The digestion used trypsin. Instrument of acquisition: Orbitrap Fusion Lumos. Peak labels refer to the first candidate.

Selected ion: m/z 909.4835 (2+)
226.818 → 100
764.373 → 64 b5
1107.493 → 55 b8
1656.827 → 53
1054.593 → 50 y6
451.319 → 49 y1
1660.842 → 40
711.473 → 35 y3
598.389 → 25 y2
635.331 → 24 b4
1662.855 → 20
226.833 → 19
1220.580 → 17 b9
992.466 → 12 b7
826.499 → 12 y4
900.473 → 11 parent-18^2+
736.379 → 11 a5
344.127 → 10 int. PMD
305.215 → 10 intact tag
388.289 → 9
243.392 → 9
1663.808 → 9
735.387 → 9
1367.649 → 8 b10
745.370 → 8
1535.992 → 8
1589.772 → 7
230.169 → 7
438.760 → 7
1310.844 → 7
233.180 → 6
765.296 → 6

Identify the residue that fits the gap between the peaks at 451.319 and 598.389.
The spacing of 147.070 matches phenylalanine (F), whose residue mass is 147.068.

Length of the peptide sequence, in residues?
The peptide is 11 residues long.

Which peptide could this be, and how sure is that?
[TMTpro]-GGSEEPMDLFK[TMTpro] (confidence 99%)